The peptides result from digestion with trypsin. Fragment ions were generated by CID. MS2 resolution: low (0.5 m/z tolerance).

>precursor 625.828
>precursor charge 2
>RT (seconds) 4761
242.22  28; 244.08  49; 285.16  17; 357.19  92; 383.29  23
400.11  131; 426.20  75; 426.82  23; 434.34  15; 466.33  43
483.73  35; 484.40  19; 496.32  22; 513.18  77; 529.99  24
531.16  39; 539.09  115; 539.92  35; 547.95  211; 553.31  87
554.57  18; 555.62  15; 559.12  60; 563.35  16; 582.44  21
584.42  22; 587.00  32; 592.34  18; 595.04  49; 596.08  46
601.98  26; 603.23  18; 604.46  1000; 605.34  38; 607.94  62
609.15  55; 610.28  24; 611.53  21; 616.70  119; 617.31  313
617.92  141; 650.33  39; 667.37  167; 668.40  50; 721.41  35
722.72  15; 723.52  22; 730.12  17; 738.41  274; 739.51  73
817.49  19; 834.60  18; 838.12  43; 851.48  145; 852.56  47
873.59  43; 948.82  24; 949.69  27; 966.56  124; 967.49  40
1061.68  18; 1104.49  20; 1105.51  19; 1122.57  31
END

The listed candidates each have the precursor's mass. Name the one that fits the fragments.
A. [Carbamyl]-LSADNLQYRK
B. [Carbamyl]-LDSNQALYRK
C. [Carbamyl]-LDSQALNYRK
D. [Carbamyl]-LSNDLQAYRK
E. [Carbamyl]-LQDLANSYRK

Chosen: E ([Carbamyl]-LQDLANSYRK).

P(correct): 85%
Annotated peaks:
* 617.31 = precursor-H2O^2
* 738.41 = y6
* 547.95 = y9^2
* 667.37 = y5
* 851.48 = y7
* 400.11 = b3
* 966.56 = y8
* 553.31 = y4
* 513.18 = b4
* 426.20 = y7^2
* 739.51 = y6 13C
* 668.40 = y5 13C
* 852.56 = y7 13C
* 466.33 = y3
* 967.49 = y8 13C
* 650.33 = y5-NH3
* 721.41 = y6-NH3
* 483.73 = y8^2
* 383.29 = b3-NH3
* 584.42 = b5
* 496.32 = b4-NH3
* 1104.49 = b9